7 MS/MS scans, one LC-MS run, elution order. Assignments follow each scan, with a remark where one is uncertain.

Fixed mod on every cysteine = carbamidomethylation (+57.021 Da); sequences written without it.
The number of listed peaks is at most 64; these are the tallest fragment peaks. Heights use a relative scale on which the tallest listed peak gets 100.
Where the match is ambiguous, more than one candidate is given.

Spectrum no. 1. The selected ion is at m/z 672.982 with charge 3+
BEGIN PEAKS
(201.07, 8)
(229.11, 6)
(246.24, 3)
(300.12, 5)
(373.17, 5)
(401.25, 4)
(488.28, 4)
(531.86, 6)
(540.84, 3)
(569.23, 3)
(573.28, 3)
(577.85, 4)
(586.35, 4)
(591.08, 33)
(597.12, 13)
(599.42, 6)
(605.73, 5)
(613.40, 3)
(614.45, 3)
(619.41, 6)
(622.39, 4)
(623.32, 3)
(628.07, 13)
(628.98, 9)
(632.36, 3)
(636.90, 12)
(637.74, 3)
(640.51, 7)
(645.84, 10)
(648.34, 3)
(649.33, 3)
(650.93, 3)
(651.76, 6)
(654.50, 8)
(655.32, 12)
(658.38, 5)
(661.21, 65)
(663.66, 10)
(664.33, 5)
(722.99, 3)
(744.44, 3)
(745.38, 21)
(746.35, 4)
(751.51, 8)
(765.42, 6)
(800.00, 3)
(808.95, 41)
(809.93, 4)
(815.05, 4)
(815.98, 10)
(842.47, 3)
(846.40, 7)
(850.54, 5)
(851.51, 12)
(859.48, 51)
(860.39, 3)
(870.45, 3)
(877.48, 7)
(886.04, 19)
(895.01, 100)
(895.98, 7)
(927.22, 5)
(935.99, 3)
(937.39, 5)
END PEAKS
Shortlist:
  LGNSHINSNSM(ox)TPN(deam)GTEVK (confidence 80%)
  other (confidence 20%)
Neutral mass: 2015.924 Da
Explained peaks: 246.24 y2; 540.84 y10^2; 586.35 b11^2; 622.39 b6; 628.07 b12-H2O^2; 636.90 b12^2; 648.34 y6; 745.38 y7; 746.35 y7+i; 846.40 y8; 935.99 b18^2; 937.39 b9

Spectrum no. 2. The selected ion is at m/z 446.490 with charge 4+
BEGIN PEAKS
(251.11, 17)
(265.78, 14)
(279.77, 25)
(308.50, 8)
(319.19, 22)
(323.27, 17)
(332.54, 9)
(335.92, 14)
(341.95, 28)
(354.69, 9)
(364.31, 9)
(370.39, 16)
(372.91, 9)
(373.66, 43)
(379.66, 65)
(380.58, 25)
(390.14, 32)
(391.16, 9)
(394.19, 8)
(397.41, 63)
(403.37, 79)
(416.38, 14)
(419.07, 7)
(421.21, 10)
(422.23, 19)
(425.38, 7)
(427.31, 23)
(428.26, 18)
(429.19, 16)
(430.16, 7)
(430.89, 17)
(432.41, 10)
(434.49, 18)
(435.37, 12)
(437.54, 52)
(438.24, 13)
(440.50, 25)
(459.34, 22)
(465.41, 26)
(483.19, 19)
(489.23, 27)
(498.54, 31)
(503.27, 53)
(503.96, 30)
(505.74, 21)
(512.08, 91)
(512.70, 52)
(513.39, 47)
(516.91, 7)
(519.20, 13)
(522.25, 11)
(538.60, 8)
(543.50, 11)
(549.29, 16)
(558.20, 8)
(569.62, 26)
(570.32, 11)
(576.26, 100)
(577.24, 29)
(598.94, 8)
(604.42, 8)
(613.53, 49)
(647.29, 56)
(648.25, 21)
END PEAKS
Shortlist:
  HLIGHSLGAHLAGEAGSR (confidence 99%)
Mods: none | Formula: C76H123N27O23 | Theoretical neutral mass: 1781.9285 Da | Intensity explained: 36% | Neutral mass: 1781.931 Da
Explained peaks: 251.11 b2; 319.19 y3; 364.31 b3; 379.66 b7^2 or b11^3; 390.14 y4; 391.16 y4+i; 421.21 b4; 512.08 b10^2 or y16^3; 513.39 y11^2; 519.20 y5; 576.26 y6; 577.24 y6+i; 613.53 y13^2; 647.29 y7; 648.25 y7+i

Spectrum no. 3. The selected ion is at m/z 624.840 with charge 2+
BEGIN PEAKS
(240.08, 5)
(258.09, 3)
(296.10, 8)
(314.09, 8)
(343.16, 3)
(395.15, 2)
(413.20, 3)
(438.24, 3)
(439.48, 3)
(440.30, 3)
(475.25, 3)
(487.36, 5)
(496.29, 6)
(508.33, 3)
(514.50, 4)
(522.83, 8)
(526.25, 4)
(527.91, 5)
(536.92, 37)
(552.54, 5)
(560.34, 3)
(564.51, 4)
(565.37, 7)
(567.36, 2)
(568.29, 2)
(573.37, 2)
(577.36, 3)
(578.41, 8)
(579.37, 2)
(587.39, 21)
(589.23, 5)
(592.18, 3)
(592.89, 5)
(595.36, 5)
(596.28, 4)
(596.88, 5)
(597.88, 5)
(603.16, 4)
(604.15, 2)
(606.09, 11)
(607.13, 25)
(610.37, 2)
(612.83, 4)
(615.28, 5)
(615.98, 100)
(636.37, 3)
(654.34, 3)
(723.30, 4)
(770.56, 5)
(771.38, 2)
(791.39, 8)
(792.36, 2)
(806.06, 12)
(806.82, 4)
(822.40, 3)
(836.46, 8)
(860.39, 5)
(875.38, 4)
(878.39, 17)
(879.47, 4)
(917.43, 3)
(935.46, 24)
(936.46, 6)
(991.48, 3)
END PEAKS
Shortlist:
  GSLISHQLVHTG (confidence 99%)
Mods: none | Formula: C54H89N17O17 | Theoretical neutral mass: 1247.6622 Da | Intensity explained: 61% | Neutral mass: 1247.665 Da
Explained peaks: 240.08 b3-H2O; 258.09 b3; 296.10 y3-H2O; 314.09 y3; 343.16 a4; 395.15 y4-H2O; 413.20 y4; 508.33 y5-H2O; 526.25 y5; 536.92 b10^2; 577.36 b6-H2O; 587.39 b11^2 or y11-H2O^2; 595.36 b6; 615.98 p-H2O^2; 636.37 y6-H2O; 654.34 y6; 723.30 b7; 791.39 y7; 792.36 y7+i; 836.46 b8; 860.39 y8-H2O; 878.39 y8; 879.47 y8+i; 917.43 b9-H2O; 935.46 b9; 936.46 b9+i; 991.48 y9

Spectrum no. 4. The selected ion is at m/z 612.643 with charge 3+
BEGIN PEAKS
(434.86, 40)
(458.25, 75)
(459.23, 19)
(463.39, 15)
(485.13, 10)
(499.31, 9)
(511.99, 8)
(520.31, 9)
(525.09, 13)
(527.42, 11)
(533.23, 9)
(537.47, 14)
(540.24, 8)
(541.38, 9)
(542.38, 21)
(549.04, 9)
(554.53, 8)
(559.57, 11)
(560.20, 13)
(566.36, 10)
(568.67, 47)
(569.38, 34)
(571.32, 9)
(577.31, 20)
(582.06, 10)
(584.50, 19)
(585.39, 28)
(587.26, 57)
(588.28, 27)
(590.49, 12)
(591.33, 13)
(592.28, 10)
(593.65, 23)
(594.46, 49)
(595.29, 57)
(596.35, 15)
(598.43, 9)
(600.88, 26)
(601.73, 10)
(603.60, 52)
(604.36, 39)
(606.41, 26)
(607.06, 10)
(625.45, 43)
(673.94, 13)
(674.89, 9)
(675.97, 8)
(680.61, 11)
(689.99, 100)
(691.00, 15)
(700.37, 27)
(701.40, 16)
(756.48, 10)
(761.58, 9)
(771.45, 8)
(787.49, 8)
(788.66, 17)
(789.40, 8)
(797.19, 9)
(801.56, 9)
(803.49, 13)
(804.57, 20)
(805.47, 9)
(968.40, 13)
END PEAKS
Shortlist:
  RAQGGDLGGEPPDPLGGGKG at M+1 (confidence 45%)
  other (confidence 55%)
Neutral mass: 1834.907 Da (M+1 peak)
Explained peaks: 568.67 b12^2; 569.38 y13^2; 585.39 y7 or b6; 700.37 y8; 701.40 y8+i; 804.57 y18^2

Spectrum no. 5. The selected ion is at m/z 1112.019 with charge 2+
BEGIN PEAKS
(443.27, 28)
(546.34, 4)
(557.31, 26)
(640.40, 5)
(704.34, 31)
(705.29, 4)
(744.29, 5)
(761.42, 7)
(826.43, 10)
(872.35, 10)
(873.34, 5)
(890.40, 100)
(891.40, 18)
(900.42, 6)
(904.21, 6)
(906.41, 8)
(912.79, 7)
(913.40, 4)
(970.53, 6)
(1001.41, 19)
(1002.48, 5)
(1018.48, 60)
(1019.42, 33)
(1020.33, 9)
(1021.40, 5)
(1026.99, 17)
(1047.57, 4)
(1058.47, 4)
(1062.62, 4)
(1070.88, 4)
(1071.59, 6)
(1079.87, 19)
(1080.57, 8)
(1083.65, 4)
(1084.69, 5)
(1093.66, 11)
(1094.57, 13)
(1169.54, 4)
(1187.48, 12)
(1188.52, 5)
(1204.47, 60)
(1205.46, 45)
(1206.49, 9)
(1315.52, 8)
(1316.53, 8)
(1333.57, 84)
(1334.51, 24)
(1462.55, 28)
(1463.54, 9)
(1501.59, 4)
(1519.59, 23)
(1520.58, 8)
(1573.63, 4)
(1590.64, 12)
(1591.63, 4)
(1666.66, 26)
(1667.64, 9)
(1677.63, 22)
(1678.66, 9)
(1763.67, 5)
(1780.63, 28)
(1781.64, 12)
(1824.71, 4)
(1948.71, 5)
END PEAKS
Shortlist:
  VAIDFSQEEWQWM(ox)NPAQK (confidence 99%)
Mods: oxidation on M13 | Formula: C100H143N25O31S | Theoretical neutral mass: 2222.0103 Da | Intensity explained: 74% | Neutral mass: 2222.023 Da
Explained peaks: 443.27 y4; 546.34 b5; 557.31 y5; 704.34 y6; 705.29 y6+i; 744.29 b7-NH3; 761.42 b7; 872.35 b8-H2O or y7-H2O; 890.40 y7 or b8; 912.79 y14^2; 970.53 y15^2; 1001.41 b9-H2O or y8-NH3; 1018.48 y8; 1026.99 y16^2; 1062.62 y17^2; 1187.48 b10-H2O or y9-NH3; 1204.47 y9; 1315.52 b11-H2O or y10-H2O; 1316.53 b11-NH3 or y10-NH3; 1333.57 y10; 1334.51 y10+i; 1462.55 y11; 1463.54 y11+i; 1501.59 b12-H2O; 1519.59 b12; 1520.58 b12+i; 1573.63 y12-NH3; 1590.64 y12; 1591.63 y12+i; 1666.66 b13; 1667.64 b13+i; 1677.63 y13; 1678.66 y13+i; 1763.67 b14-NH3; 1780.63 b14; 1781.64 b14+i; 1824.71 y14; 1948.71 b16

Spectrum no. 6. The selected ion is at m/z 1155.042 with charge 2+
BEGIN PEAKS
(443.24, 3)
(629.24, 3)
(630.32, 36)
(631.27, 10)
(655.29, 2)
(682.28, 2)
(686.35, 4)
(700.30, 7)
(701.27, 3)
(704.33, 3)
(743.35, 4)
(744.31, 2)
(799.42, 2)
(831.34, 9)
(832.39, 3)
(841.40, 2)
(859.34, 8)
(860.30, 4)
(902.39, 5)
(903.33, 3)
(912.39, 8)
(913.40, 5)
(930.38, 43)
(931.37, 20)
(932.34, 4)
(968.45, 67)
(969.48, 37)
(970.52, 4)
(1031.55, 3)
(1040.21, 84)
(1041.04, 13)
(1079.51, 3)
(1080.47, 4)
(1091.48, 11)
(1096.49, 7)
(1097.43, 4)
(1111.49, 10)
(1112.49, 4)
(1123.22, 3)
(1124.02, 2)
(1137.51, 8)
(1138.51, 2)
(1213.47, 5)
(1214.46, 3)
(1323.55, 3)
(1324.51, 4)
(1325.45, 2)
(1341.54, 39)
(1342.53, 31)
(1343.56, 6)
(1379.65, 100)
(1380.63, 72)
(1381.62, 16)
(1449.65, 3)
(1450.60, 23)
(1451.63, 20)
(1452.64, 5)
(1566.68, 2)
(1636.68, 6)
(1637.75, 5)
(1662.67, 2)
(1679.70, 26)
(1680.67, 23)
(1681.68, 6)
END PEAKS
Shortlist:
  MVPESEWAPWQPQLPCEPK (confidence 90%)
Mods: only the fixed ones | Formula: C105H153N25O30S2 | Theoretical neutral mass: 2308.0657 Da | Intensity explained: 84% | Neutral mass: 2308.069 Da
Explained peaks: 630.32 y5; 631.27 y5+i; 655.29 b6-H2O; 743.35 y6; 831.34 a7; 841.40 b7-H2O; 859.34 b7; 860.30 b7+i; 902.39 a8; 912.39 b8-H2O; 913.40 b8-H2O+i; 930.38 b8; 931.37 b8+i; 968.45 y8; 969.48 y8+i; 1040.21 y17^2; 1079.51 y9-NH3; 1080.47 y18-H2O^2; 1096.49 y9; 1097.43 y9+i; 1213.47 b10; 1214.46 b10+i; 1323.55 b11-H2O; 1324.51 b11-NH3; 1325.45 b11-NH3+i; 1341.54 b11; 1342.53 b11+i; 1379.65 y11; 1380.63 y11+i; 1450.60 y12; 1451.63 y12+i; 1566.68 b13; 1636.68 y13; 1637.75 y13+i; 1662.67 b14-NH3; 1679.70 b14; 1680.67 b14+i

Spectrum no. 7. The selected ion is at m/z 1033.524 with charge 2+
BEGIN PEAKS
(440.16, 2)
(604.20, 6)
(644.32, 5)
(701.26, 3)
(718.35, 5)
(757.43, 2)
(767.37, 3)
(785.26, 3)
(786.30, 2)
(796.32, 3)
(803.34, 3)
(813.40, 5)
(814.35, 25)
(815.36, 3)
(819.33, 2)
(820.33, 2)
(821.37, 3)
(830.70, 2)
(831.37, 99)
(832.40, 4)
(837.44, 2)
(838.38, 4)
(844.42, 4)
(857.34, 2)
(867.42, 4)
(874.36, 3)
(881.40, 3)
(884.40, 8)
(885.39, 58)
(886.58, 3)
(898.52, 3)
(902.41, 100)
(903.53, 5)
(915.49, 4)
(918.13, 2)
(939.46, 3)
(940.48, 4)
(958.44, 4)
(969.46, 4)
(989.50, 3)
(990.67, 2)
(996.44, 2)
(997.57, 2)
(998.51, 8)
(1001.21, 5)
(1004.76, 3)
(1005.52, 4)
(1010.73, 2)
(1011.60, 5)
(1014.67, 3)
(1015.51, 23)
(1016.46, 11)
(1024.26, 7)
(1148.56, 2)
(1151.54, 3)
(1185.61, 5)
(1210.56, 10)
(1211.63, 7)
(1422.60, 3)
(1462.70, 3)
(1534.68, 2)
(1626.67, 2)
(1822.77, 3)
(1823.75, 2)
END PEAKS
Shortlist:
  DVM(ox)LENYGNVASLGFPVPK (confidence 90%)
Mods: oxidation on M3 | Formula: C93H144N22O29S | Theoretical neutral mass: 2065.0190 Da | Intensity explained: 12% | Neutral mass: 2065.033 Da
Explained peaks: 440.16 y4; 604.20 b5; 644.32 y6; 701.26 b6-NH3; 718.35 b6; 757.43 y7; 796.32 y15^2; 844.42 y8; 881.40 b7; 898.52 y9-NH3; 915.49 y9; 997.57 y10-NH3; 1014.67 y10; 1151.54 b10; 1185.61 y12; 1422.60 b13; 1626.67 b15; 1822.77 b17; 1823.75 b17+i

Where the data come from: These are CID spectra acquired on Orbitrap Fusion ETD. Expect fragment mass errors of up to 0.5 m/z. The peptides are synthetic standards.